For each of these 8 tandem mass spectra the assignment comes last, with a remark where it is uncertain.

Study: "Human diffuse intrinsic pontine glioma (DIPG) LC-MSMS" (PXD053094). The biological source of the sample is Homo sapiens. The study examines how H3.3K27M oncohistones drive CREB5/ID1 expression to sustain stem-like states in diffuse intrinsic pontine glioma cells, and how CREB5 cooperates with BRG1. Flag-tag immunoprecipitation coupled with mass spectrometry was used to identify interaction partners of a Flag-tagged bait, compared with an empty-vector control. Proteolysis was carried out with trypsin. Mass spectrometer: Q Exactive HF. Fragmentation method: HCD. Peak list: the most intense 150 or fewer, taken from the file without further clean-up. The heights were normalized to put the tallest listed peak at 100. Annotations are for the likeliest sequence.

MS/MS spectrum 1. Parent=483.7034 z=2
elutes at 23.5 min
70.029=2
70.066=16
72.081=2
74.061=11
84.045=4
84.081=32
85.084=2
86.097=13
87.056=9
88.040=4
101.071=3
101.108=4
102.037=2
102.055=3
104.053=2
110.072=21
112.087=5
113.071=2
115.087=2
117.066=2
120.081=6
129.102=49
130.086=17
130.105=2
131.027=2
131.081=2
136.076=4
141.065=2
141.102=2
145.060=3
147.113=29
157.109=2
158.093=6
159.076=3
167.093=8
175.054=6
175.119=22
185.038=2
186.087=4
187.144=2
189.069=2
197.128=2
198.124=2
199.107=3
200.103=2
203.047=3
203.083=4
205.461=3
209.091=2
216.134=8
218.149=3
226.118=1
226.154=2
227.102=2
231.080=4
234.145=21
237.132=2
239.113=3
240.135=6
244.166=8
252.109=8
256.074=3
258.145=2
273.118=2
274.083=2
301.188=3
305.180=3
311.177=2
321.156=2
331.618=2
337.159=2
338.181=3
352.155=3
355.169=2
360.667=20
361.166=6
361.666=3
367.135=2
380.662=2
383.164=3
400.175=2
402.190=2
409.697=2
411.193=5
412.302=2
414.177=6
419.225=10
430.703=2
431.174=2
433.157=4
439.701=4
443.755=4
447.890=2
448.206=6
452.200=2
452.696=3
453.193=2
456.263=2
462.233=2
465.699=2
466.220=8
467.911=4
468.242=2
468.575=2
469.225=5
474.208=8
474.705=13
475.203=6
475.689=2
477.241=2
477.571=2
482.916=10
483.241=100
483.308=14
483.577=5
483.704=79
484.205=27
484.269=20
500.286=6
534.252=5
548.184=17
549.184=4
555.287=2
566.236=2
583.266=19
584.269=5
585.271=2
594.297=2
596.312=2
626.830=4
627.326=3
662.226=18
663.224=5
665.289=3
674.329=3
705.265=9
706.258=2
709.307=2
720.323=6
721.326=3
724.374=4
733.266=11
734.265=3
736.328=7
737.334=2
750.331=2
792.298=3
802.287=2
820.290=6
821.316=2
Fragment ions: 84.081 immonium K-NH3, 85.084 immonium K-NH3 isotope, 87.056 immonium N, 88.040 immonium D, 101.108 immonium K, 104.053 immonium M, 129.102 y1-H2O, 130.086 y1-NH3, 130.105 y1-H2O isotope, 147.113 y1, 203.083 a2, 216.134 y2-H2O, 231.080 b2, 234.145 y2, 273.118 int NAS, 305.180 y3, 419.225 y4, 433.157 b4, 483.704 prec++, 484.205 prec++ isotope, 534.252 y5, 548.184 b5, 549.184 b5 isotope, 662.226 b6, 663.224 b6 isotope, 665.289 y6, 705.265 a7, 733.266 b7, 734.265 b7 isotope, 736.328 y7, 737.334 y7 isotope, 792.298 a8, 802.287 b8-H2O, 820.290 b8
Matches:
#1 M[Oxidation]T[Dehydrated]AMDNASK (confidence 0.90)

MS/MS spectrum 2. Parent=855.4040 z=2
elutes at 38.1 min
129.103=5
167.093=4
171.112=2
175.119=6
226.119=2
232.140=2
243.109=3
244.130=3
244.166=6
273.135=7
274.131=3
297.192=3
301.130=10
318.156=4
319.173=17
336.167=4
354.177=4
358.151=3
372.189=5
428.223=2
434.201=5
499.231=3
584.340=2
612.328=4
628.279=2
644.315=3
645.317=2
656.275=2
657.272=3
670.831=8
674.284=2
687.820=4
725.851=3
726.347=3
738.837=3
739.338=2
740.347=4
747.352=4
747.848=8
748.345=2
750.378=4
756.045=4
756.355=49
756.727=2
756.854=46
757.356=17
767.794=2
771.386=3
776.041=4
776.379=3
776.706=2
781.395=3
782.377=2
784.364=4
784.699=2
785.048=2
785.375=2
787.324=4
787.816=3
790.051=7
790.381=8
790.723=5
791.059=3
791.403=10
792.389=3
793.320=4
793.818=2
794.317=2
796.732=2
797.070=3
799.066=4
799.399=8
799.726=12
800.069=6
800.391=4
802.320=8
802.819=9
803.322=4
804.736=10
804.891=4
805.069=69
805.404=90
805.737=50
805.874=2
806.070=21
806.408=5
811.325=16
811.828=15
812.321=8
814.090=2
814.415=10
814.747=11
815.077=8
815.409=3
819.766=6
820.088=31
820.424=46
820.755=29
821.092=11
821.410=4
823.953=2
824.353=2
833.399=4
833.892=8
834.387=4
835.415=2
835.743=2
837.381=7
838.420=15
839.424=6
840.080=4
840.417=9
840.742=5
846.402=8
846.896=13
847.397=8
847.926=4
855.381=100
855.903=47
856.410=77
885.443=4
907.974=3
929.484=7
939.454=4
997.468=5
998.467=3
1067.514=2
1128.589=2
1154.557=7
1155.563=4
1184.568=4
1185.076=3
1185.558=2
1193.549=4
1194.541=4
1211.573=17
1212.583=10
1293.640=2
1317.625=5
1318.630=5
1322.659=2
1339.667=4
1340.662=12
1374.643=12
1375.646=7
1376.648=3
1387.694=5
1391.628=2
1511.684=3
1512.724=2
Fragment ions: 171.112 a2, 175.119 y1, 318.156 b3-H2O, 319.173 y3, 336.167 b3, 358.151 int HYG, 434.201 y4, 499.231 b4, 628.279 y5, 687.820 y12++, 747.352 y13-H2O++, 747.848 y13-NH3++, 748.345 y13-NH3++ isotope, 756.355 y13++, 756.854 y13++ isotope, 757.356 y13++ 2nd isotope, 804.891 y14++, 838.420 y7, 839.424 y7 isotope, 846.402 prec-H2O++, 846.896 prec-NH3++, 847.397 prec-NH3++ isotope, 939.454 y8, 1067.514 y9, 1154.557 y10, 1155.563 y10 isotope, 1193.549 y11-H2O, 1194.541 y11-NH3, 1211.573 y11, 1212.583 y11 isotope, 1374.643 y12, 1375.646 y12 isotope, 1376.648 y12 2nd isotope, 1391.628 b12, 1511.684 y13
Matches:
#1 TPHYGSQTPLH[Carbamidomethyl]DGSR (confidence 0.70)

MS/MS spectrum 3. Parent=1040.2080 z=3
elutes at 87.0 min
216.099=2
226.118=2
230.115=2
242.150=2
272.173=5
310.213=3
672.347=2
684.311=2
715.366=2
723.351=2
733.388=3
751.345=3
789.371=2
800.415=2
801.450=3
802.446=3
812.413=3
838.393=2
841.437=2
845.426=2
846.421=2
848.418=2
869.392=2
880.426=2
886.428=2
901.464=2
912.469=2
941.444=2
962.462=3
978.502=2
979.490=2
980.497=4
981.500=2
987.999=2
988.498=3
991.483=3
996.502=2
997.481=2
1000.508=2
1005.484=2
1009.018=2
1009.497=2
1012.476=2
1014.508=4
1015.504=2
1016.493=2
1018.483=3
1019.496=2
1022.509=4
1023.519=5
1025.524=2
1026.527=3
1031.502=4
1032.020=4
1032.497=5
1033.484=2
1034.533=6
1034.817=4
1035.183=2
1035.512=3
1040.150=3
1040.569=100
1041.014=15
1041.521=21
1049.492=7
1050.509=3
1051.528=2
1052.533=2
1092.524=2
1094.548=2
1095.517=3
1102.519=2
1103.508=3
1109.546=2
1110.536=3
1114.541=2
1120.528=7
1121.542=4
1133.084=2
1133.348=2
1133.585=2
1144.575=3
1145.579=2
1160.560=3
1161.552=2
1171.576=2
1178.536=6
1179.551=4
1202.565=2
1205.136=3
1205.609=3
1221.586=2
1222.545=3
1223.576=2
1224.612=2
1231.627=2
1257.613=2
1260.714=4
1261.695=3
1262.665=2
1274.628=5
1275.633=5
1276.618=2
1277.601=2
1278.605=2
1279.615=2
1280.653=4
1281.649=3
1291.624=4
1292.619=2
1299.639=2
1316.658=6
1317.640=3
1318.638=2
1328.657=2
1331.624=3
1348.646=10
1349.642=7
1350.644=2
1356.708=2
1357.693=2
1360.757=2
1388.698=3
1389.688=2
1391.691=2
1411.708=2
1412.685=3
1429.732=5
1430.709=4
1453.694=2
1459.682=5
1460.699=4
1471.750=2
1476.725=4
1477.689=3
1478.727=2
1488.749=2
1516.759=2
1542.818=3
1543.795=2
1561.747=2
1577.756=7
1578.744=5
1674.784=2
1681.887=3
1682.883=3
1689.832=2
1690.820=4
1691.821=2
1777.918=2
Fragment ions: none
Matches: not identified

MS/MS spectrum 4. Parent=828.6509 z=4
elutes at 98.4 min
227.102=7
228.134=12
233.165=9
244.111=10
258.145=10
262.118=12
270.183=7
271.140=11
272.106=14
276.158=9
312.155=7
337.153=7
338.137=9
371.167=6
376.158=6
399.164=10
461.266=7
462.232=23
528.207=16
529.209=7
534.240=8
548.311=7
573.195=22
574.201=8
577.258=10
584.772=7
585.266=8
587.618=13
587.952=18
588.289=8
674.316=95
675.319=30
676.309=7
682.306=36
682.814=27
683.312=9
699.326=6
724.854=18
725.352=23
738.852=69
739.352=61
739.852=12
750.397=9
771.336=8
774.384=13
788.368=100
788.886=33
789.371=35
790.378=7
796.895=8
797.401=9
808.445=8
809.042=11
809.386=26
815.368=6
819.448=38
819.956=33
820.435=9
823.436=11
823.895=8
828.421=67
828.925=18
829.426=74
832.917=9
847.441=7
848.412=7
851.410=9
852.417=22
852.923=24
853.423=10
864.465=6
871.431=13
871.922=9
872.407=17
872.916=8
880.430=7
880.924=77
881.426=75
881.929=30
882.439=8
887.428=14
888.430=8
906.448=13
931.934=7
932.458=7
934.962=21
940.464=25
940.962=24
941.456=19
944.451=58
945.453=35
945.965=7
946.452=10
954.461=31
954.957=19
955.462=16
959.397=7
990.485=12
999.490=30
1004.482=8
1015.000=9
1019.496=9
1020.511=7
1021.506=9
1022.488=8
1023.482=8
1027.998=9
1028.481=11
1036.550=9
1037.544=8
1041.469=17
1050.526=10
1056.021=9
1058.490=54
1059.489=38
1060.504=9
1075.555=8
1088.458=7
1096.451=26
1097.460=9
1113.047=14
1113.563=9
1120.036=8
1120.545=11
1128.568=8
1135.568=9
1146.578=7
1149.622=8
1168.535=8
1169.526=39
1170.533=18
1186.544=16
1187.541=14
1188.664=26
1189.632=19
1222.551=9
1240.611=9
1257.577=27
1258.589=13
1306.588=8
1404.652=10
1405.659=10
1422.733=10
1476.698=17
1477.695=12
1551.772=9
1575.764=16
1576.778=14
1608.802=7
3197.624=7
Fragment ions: 228.134 int VQ, 244.111 a2, 258.145 y2-H2O, 270.183 int GIV, 271.140 int NGV, 272.106 b2, 276.158 y2, 371.167 int AQNG, 399.164 int PDW, 462.232 y3, 528.207 int PDWE, 529.209 int PDWE isotope, 573.195 b5, 574.201 b5 isotope, 577.258 y4, 584.772 y10-H2O++, 585.266 y10-NH3++, 674.316 y5, 675.319 y5 isotope, 682.306 b12++, 682.814 b12++ isotope, 683.312 b12++ 2nd isotope, 738.852 b13++, 739.352 b13++ isotope, 739.852 b13++ 2nd isotope, 771.336 y6-NH3, 788.368 y6, 789.371 y6 isotope, 790.378 y6 2nd isotope, 852.417 b15++, 852.923 b15++ isotope, 853.423 b15++ 2nd isotope, 871.922 b16-H2O++, 872.407 b16-NH3++, 872.916 b16-NH3++ isotope, 880.924 b16++, 881.426 b16++ isotope, 881.929 b16++ 2nd isotope, 887.428 y7, 888.430 y7 isotope, 944.451 y8, 945.453 y8 isotope, 946.452 y8 2nd isotope, 954.461 b17++, 954.957 b17++ isotope, 955.462 b17++ 2nd isotope, 959.397 b8, 1019.496 b18-NH3++, 1027.998 b18++, 1041.469 y9-NH3, 1058.490 y9, 1059.489 y9 isotope, 1096.451 b9, 1097.460 b9 isotope, 1168.535 y10-H2O, 1169.526 y10-NH3, 1170.533 y10-NH3 isotope, 1186.544 y10, 1187.541 y10 isotope, 1257.577 y11, 1258.589 y11 isotope, 1306.588 b11, 1404.652 y12, 1405.659 y12 isotope, 1476.698 b13, 1477.695 b13 isotope, 1575.764 b14, 1576.778 b14 isotope
Matches:
#1 PC[Propionamide]GEDWLSHPLGIVQGFFAQNGVNPDWEK (confidence 0.75)

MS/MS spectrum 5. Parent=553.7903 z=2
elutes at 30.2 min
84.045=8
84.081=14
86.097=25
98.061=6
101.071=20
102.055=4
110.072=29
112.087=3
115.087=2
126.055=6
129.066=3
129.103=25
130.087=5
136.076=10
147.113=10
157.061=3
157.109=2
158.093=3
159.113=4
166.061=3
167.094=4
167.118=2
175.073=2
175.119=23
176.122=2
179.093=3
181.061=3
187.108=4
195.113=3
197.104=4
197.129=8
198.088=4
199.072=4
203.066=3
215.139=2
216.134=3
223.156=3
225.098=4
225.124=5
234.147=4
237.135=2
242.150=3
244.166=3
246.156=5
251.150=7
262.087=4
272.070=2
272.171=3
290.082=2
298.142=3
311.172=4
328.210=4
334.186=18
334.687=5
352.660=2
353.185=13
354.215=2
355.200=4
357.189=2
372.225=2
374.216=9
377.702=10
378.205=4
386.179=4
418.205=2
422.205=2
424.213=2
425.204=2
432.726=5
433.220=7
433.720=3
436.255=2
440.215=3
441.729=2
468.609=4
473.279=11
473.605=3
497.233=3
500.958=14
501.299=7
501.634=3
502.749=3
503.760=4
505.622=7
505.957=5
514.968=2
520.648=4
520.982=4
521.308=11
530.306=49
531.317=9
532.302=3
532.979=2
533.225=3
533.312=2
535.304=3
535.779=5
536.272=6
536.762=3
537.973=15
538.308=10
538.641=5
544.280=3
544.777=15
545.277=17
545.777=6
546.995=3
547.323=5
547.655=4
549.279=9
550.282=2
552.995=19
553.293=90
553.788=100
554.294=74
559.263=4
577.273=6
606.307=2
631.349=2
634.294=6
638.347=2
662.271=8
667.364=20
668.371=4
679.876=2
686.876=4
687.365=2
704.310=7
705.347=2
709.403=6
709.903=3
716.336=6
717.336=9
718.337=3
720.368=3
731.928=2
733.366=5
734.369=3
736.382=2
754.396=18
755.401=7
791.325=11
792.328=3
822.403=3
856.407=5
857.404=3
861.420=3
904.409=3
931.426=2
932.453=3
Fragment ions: none
Matches: none found

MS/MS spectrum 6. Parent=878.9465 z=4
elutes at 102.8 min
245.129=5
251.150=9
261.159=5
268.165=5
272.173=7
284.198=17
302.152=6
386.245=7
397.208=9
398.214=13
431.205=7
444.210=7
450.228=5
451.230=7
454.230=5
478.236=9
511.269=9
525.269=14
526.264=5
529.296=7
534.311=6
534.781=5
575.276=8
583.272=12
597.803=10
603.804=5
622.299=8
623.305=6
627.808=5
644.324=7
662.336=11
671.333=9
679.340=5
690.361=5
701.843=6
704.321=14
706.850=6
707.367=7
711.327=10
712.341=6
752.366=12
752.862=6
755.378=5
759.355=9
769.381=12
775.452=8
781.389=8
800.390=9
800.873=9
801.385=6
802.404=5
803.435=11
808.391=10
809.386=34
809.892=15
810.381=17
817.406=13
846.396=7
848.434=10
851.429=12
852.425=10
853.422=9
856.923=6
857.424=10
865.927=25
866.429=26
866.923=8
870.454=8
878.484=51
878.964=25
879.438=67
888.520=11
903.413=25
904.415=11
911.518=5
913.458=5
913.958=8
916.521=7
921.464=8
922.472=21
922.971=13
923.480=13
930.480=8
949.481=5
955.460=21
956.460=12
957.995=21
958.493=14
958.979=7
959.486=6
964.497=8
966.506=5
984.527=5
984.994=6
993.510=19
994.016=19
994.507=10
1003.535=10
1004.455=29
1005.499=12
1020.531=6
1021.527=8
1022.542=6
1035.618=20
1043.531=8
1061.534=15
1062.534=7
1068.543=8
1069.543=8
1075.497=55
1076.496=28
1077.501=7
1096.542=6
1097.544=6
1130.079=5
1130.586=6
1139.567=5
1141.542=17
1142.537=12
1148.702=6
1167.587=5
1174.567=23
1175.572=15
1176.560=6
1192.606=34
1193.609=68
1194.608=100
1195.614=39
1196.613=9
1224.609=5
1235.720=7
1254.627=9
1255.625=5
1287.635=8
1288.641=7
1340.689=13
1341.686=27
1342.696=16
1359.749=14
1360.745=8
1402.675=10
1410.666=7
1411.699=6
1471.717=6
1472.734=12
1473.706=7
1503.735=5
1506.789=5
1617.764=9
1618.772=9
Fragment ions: 268.165 int PGL, 284.198 int LVA, 397.208 int EPGL, 431.205 y3-NH3, 444.210 int LNTD, 454.230 b5, 525.269 int PGLEQ, 583.272 b6, 622.299 y5, 623.305 y5 isotope, 644.324 y12++, 701.843 y13++, 711.327 b7, 752.366 y14++, 752.862 y14++ isotope, 759.355 y6, 800.390 y15-H2O++, 800.873 y15-NH3++, 808.391 b8, 809.386 y15++, 809.892 y15++ isotope, 846.396 y7, 856.923 y16-H2O++, 857.424 y16-NH3++, 865.927 y16++, 866.429 y16++ isotope, 866.923 y16++ 2nd isotope, 903.413 y8, 904.415 y8 isotope, 913.458 y17-H2O++, 913.958 y17-NH3++, 922.472 y17++, 922.971 y17++ isotope, 923.480 y17++ 2nd isotope, 949.481 y18-NH3++, 955.460 b9, 956.460 b9 isotope, 957.995 y18++, 958.493 y18++ isotope, 984.994 y19-NH3++, 993.510 y19++, 994.016 y19++ isotope, 1004.455 y9, 1020.531 y28+++, 1075.497 y10, 1076.496 y10 isotope, 1077.501 y10 2nd isotope, 1130.079 y22++, 1130.586 y22++ isotope, 1141.542 b10, 1142.537 b10 isotope, 1174.567 y11, 1175.572 y11 isotope, 1254.627 b11, 1255.625 b11 isotope, 1287.635 y12, 1288.641 y12 isotope, 1402.675 y13, 1410.666 b13-H2O, 1503.735 y14, 1617.764 y15, 1618.772 y15 isotope
Matches:
#1 GEPGLEQPFWISSVAALLNTDLVATGSHSSC[Carbamidomethyl]VR[Methyl] (confidence 0.85)

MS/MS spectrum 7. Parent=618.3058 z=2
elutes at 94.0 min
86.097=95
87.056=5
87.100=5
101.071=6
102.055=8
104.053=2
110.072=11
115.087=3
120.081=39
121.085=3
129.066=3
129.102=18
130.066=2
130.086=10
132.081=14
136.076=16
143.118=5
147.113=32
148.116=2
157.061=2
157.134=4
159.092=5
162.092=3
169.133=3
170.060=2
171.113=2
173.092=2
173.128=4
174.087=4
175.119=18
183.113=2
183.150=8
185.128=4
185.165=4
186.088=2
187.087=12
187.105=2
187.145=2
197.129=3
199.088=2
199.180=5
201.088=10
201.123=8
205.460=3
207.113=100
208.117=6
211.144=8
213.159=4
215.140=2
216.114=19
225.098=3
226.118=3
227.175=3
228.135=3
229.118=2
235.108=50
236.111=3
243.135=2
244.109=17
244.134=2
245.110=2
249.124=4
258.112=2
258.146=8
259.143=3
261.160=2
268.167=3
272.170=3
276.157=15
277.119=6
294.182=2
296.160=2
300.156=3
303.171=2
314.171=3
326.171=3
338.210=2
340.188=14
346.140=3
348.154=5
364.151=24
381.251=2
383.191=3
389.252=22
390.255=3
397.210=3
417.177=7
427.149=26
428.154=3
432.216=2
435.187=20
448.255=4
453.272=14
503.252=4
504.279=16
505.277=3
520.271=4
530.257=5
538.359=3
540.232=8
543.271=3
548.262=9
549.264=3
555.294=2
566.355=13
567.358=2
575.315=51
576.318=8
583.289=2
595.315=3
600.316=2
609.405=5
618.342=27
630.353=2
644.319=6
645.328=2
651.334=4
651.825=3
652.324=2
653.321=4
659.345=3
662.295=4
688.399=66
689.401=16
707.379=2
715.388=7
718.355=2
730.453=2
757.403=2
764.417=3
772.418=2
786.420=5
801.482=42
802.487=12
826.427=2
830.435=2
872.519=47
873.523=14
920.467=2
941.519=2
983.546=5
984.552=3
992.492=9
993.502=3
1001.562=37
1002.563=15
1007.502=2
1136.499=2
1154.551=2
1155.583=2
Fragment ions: 86.097 immonium L/I, 87.100 immonium L/I isotope, 102.055 immonium E, 129.102 y1-H2O, 130.086 y1-NH3, 147.113 y1, 148.116 y1 isotope, 159.092 immonium W, 216.114 a2, 244.109 b2, 245.110 b2 isotope, 258.146 y2-H2O, 276.157 y2, 340.188 int PLE, 427.149 y3, 428.154 y3 isotope, 453.272 int PLEL, 540.232 y4, 555.294 a5, 566.355 int PLELL, 567.358 int PLELL isotope, 583.289 b5, 653.321 y5, 992.492 y8, 993.502 y8 isotope
Matches:
#1 GWPLELLC[Trioxidation]EK (confidence 0.60)
#2 GWPLELIC[Trioxidation]EK (confidence 0.15)
The I/L forms fit the peaks equally well.

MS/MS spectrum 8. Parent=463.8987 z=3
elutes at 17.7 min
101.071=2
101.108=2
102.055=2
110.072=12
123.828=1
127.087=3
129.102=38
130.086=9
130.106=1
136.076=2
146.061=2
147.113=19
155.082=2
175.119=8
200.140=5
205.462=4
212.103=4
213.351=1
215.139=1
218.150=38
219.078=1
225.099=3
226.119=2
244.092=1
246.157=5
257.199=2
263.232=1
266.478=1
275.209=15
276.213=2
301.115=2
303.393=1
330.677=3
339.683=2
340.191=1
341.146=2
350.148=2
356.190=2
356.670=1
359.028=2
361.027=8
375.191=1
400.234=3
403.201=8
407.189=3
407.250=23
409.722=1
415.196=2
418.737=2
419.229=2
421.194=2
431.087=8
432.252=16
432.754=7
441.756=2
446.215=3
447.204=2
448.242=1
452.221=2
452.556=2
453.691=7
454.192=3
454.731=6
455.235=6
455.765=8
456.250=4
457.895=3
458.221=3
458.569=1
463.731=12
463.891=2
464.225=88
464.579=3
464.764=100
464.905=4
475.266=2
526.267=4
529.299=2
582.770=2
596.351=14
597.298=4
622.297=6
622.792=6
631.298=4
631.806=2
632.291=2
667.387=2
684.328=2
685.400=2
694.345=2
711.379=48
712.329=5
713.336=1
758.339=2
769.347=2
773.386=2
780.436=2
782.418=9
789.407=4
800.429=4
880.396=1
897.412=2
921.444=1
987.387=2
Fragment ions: 101.071 immonium Q, 101.108 a1, 102.055 immonium E, 129.102 y1-H2O, 130.086 y1-NH3, 130.106 y1-H2O isotope, 147.113 y1, 226.119 b4-H2O++, 257.199 y2-H2O, 275.209 y2, 276.213 y2 isotope, 339.683 y5++, 356.670 b7++, 452.221 b4-NH3, 457.895 prec-H2O+++, 458.221 prec-NH3+++, 475.266 y3-H2O, 526.267 b5, 582.770 y10++, 597.298 b6, 622.297 b11++, 631.298 y11++, 631.806 y11++ isotope, 712.329 b7, 713.336 b7 isotope, 769.347 b8, 880.396 b9-NH3, 897.412 b9, 921.444 y8
Matches:
#1 KPNEGADGQW[Dioxidation]KK (confidence 0.90)